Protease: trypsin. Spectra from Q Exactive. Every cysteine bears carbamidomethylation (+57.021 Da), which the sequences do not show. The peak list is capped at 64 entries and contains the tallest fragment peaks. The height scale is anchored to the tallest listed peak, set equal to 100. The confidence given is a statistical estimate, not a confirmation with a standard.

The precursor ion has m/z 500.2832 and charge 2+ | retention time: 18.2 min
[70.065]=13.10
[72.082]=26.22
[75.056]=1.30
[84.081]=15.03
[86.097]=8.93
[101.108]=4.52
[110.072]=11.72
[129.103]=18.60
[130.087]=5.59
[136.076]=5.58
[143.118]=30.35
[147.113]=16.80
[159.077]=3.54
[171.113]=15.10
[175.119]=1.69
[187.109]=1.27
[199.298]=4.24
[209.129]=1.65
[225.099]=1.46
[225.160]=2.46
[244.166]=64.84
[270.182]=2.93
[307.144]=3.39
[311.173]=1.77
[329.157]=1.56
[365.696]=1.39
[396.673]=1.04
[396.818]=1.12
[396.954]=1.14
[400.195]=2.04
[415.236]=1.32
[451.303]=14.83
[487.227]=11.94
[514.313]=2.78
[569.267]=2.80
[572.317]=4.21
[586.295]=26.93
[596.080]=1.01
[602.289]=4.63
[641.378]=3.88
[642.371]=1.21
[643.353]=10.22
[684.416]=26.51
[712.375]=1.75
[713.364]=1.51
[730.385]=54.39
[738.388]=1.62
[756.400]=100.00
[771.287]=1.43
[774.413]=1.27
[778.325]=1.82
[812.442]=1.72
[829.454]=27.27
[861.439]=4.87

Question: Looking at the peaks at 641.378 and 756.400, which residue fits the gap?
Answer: Peak-to-peak difference 115.022; matches aspartate (D), residue mass 115.027.

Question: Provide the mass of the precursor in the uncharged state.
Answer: 998.552 Da, from (m/z − 1.00728) × 2.

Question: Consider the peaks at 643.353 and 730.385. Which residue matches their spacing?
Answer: They sit 87.032 apart, and that matches serine (S) (residue mass 87.032).

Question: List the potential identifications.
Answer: GIVSAGRDPK
Confidence in the match: firm
Also possible: nothing close

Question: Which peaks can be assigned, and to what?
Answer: b8 (756.400), y2 (244.166), y7 (730.385), a2 (143.118), y8 (829.454), imm V (72.082), y1-18 (129.103), y1 (147.113), b2 (171.113), imm K-17 (84.081), imm P (70.065), y6 (643.353), imm L/I (86.097), y1-17 (130.087), imm K (101.108), y5 (572.317), b7 (641.378), int. SA (159.077), b3 (270.182), int. AGRD (400.195), y7-18 (712.375), b8-18 (738.388), int. GRD (329.157), y7-17 (713.364), y7^2 (365.696), int. VS (187.109)